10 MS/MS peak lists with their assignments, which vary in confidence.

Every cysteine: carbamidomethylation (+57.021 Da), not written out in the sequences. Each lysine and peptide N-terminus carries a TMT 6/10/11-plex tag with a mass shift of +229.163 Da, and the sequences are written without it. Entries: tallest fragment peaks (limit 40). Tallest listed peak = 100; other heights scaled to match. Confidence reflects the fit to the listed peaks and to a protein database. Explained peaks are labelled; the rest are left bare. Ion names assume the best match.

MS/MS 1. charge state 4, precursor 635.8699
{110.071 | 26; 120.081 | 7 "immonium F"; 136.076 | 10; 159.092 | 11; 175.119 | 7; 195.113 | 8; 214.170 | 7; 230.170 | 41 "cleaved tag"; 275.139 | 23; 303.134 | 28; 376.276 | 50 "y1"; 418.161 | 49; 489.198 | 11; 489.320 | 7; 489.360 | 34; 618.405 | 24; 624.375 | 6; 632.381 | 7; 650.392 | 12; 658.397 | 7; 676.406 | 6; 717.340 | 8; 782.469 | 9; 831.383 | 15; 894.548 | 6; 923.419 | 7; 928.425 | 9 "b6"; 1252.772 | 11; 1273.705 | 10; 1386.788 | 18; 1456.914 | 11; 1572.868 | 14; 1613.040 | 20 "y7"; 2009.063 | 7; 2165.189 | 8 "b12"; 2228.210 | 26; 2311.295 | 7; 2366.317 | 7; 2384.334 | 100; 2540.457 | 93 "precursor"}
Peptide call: DSSFFDKFFKLDK
Match confidence: 0.60
Close rivals: none of these (prob. 0.40)

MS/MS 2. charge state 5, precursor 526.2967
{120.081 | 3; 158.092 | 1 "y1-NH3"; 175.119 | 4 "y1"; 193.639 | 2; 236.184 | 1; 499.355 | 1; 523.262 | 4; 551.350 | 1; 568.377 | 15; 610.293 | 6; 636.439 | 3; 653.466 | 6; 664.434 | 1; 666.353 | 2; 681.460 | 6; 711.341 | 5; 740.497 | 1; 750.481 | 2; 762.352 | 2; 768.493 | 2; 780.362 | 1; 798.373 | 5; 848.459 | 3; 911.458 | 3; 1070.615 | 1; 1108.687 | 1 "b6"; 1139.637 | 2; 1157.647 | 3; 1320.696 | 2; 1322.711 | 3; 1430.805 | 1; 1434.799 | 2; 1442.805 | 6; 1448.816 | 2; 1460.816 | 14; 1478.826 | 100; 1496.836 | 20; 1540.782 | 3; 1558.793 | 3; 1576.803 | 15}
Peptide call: IVHKGDECILKDNNER
Match confidence: 0.60
Close rivals: none of these (prob. 0.40)

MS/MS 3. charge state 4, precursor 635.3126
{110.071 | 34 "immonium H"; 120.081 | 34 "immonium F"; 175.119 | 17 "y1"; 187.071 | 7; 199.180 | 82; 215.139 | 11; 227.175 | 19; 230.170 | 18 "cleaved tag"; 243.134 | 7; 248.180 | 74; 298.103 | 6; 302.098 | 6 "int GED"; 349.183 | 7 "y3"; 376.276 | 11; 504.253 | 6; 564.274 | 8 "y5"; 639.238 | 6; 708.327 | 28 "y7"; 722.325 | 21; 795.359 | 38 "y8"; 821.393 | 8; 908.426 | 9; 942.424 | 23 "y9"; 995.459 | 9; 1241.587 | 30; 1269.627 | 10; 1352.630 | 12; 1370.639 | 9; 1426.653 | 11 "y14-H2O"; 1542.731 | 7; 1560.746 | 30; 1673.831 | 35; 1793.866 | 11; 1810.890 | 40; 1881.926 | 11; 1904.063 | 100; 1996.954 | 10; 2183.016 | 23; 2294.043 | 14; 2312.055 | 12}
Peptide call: LLEGEDAHLSSSQFSSGSQSSR
Match confidence: 0.90
Intensity explained: 26%

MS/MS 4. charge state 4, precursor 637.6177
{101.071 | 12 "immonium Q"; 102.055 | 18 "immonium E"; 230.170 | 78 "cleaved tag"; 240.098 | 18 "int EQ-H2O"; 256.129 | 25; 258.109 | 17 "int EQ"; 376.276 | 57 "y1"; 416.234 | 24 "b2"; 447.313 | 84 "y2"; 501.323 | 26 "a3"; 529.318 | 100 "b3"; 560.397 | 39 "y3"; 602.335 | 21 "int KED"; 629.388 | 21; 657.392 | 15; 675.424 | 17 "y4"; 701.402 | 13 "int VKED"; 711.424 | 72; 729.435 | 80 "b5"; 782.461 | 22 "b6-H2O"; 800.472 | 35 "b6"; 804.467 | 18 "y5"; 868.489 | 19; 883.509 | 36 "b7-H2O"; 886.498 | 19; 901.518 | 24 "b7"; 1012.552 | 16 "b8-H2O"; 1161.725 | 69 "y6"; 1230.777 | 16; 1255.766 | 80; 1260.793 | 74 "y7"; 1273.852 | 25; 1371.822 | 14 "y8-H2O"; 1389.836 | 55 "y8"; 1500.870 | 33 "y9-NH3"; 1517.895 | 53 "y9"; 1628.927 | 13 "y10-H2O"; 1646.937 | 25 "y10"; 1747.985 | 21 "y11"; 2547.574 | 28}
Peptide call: EGIVTATEQEVKEDIAK
Match confidence: 0.99
Intensity explained: 78%

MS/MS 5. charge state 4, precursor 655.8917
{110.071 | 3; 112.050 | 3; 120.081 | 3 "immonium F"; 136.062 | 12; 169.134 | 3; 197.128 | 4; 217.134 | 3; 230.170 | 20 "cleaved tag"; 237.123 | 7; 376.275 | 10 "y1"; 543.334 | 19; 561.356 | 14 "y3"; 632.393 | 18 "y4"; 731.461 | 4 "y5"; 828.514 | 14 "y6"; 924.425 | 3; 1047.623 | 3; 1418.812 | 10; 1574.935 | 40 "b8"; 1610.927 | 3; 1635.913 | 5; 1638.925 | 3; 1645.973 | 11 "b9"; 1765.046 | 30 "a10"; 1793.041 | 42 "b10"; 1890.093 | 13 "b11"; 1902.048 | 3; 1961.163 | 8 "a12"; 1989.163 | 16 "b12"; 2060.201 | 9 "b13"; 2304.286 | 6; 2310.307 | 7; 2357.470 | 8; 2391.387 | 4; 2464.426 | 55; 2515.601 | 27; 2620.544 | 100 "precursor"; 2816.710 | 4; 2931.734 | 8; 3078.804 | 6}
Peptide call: IESEKGKDAFPVAGQK
Match confidence: 0.90
Intensity explained: 63%

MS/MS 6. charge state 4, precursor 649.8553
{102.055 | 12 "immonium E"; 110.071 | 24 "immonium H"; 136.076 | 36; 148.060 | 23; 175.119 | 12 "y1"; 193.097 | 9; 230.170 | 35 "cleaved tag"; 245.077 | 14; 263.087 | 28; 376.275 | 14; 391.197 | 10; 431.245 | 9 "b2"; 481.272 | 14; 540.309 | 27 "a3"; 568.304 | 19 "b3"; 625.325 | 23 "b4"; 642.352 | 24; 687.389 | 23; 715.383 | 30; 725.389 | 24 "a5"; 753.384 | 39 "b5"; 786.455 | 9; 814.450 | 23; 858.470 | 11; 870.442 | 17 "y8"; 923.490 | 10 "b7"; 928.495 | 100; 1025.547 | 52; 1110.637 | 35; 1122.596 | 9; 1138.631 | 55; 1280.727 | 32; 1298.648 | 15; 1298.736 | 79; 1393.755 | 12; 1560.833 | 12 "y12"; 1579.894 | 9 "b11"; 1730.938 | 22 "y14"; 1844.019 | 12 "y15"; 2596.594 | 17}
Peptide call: NSHGQLGLGKEFPSQASPQR
Match confidence: 0.99
Intensity explained: 31%

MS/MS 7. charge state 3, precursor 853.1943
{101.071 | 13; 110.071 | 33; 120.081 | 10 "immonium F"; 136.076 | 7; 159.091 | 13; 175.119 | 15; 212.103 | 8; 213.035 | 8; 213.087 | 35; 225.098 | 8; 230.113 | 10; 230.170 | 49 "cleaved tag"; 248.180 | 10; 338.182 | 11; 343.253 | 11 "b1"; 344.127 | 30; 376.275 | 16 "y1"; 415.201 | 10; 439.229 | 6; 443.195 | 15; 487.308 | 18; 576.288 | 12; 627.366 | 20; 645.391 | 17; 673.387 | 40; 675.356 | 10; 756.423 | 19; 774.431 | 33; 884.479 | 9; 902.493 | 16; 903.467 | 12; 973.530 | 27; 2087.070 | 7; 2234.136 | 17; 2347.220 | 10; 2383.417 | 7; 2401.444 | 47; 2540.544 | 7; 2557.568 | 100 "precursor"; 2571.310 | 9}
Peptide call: LKPLGEAEREFILNLK
Match confidence: 0.60
Close rivals: none of these (prob. 0.40)

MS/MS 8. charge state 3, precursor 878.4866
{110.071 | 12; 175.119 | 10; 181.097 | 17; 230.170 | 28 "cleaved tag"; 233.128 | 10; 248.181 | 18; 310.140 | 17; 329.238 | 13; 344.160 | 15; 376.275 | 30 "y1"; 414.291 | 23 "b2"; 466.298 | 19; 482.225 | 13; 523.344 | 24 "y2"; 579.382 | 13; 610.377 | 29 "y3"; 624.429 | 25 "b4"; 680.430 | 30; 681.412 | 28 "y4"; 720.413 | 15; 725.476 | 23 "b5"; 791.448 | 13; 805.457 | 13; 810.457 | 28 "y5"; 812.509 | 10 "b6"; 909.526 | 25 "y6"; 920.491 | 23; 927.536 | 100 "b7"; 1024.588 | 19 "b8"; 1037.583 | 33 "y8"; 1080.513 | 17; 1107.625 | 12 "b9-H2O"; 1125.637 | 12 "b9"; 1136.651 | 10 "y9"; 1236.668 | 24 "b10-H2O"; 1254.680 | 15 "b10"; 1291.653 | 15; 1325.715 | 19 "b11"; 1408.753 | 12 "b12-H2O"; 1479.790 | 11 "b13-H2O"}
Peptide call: LAPITSDPTEATAVGAVEASFK
Match confidence: 0.99
Intensity explained: 66%

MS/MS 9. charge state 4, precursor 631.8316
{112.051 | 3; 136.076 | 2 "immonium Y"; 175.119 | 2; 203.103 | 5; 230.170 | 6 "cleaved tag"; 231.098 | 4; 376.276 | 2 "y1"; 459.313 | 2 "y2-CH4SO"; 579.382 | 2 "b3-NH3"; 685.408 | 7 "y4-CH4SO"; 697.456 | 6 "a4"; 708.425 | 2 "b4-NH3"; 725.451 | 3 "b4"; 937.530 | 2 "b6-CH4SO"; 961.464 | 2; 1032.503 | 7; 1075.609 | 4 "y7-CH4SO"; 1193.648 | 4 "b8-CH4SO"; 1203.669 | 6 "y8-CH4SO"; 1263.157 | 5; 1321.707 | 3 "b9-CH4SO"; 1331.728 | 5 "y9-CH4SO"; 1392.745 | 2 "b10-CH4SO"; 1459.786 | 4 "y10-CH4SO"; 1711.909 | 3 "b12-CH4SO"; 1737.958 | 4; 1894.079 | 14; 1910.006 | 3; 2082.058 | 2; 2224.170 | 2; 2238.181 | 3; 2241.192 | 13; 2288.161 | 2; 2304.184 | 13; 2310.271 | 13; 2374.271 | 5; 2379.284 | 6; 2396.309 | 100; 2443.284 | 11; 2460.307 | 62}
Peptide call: RPLEM[Oxidation]EQQQAYRPEM[Oxidation]K
Match confidence: 0.60
Close rivals: none of these (prob. 0.40)

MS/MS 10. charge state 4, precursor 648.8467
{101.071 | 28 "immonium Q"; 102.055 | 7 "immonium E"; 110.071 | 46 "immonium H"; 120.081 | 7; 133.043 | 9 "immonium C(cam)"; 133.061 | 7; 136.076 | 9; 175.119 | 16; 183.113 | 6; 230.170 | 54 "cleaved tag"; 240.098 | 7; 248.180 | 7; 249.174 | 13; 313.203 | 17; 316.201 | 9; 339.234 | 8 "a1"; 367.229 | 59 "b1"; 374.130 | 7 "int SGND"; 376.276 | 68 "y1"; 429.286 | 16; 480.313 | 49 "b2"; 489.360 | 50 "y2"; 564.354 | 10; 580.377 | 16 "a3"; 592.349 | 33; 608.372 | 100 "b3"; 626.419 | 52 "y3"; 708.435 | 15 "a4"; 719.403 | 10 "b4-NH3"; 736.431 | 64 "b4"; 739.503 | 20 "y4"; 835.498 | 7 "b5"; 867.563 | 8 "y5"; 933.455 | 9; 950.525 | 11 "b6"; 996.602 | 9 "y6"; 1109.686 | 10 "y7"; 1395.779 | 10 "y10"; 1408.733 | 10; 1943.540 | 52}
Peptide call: HIQQVDCSGNDLEQLHIK
Match confidence: 0.99
Intensity explained: 76%

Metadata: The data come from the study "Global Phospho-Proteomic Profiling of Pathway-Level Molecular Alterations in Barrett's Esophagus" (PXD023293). Sample origin: Homo sapiens. The proteins had been digested by trypsin. The data come from Q Exactive HF-X. Fragments with a clear isotope pattern were recalculated as singly charged ions.